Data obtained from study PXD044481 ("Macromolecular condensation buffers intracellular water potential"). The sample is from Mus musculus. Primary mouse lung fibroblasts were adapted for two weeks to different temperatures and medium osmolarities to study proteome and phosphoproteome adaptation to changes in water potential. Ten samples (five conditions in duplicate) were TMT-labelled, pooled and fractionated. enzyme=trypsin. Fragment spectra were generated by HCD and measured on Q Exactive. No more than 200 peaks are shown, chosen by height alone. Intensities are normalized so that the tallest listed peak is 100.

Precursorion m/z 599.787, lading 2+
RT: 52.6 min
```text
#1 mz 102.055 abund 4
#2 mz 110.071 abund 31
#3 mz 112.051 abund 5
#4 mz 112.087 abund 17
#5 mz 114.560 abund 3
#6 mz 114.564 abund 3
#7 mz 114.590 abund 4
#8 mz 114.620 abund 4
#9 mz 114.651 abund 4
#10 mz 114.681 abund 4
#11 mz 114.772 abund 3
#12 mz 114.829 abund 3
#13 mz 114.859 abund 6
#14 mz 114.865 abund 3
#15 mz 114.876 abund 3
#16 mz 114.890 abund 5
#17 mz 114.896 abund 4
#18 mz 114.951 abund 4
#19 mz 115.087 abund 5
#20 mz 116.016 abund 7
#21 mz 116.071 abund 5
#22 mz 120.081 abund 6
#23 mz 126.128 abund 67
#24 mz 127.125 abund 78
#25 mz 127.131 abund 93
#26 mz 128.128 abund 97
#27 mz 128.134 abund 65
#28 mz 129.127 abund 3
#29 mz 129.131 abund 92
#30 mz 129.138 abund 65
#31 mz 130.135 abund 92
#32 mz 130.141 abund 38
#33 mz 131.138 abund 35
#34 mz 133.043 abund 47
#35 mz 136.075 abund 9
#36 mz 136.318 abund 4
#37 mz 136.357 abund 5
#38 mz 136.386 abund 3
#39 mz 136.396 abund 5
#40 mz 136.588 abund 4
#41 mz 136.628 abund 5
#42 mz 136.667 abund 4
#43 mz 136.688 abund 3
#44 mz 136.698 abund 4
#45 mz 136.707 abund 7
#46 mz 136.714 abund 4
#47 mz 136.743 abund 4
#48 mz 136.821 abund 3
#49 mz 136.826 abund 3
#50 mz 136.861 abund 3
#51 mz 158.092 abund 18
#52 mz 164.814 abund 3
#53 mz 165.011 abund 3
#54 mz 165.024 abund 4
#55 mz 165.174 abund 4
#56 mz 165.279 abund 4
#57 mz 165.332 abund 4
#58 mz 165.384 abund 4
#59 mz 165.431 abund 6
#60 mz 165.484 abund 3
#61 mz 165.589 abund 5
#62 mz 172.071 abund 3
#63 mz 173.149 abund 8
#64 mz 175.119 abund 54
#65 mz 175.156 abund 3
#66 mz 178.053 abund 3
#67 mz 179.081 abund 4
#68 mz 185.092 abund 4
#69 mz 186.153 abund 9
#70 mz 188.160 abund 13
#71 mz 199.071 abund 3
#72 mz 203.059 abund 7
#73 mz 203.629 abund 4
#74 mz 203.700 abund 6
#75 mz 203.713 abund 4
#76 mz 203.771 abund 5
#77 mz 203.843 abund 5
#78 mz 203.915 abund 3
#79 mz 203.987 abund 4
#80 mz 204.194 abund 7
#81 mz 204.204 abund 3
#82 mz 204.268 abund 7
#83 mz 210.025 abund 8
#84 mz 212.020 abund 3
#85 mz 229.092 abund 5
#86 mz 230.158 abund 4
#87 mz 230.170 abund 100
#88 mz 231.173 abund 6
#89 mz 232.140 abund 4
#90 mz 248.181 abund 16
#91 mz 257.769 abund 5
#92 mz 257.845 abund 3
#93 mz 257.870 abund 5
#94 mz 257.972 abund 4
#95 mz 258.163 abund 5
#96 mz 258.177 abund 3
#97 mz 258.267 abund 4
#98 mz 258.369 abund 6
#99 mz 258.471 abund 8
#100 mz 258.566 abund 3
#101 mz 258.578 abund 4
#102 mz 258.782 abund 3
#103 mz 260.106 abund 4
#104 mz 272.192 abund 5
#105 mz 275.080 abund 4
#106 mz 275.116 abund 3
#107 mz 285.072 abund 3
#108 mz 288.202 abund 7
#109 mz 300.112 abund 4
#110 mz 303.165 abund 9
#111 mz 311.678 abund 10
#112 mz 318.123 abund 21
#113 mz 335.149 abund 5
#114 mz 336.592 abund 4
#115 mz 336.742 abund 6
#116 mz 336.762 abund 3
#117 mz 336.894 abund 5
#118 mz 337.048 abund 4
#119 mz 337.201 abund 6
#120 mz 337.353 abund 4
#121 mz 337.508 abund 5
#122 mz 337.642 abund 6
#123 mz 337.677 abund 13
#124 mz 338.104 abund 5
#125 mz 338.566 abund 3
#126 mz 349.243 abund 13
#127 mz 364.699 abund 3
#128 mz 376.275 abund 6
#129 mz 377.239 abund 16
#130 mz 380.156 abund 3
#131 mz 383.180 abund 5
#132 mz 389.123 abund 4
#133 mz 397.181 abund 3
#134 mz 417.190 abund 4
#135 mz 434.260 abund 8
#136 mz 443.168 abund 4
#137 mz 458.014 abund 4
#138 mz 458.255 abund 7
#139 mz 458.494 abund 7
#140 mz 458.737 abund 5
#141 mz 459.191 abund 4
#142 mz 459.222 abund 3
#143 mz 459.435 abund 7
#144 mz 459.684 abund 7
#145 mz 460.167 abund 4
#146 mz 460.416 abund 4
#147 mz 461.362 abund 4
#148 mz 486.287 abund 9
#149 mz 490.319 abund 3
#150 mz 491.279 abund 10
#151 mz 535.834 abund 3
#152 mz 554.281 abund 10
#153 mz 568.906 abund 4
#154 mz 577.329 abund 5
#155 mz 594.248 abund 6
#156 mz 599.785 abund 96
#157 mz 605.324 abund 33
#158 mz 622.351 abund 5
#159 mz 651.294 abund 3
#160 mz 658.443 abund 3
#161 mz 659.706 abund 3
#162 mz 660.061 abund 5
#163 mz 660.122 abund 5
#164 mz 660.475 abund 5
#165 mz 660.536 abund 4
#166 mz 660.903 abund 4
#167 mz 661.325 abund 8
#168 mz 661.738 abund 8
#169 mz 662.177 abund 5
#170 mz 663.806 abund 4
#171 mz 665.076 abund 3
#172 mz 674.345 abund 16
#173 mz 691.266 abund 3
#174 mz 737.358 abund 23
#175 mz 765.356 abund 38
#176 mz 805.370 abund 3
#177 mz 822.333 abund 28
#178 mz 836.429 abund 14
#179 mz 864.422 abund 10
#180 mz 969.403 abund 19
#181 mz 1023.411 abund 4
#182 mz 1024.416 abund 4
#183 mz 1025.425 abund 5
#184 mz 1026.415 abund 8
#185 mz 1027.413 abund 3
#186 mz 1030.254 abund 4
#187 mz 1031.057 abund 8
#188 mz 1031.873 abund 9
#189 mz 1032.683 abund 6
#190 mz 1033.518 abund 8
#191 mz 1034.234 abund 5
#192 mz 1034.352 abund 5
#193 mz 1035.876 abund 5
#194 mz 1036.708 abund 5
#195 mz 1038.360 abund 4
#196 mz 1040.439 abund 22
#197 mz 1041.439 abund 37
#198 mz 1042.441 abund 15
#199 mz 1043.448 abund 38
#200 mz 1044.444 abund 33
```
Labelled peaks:
230.170  intact tag
128.128  tag reporter
599.785  parent²⁺
127.131  tag reporter
129.131  tag reporter
130.135  tag reporter
127.125  tag reporter
126.128  tag reporter
129.138  tag reporter
128.134  tag reporter
175.119  y1
133.043  Imm-C(cam)
130.141  tag reporter
765.356  b5
131.138  tag reporter
605.324  b4
822.333  y7
737.358  a5
318.123  y2-NH3
158.092  y1-NH3
112.087  Imm-R-NH3
377.239  b1
836.429  a6
349.243  a1
864.422  b6
491.279  b3
434.260  b2
120.081  Imm-F
594.248  y4
231.173  intact tag iso1
335.149  y2
577.329  a4
229.092  internal-GGN
389.123  internal-GGNC[Carbamidomethyl]
417.190  y3-NH3
129.127  tag reporter
691.266  y5-NH3
Putative peptide: [TMT6plex]-FGGNC[Carbamidomethyl]VC[Carbamidomethyl]R [firm]
Explained intensity: 58% | Source protein: Arf-GAP with SH3 domain, ANK repeat and PH domain-containing protein 2 (Asap2, Q7SIG6) | Observed mass: 1197.559 Da | Stretches of unproven order: none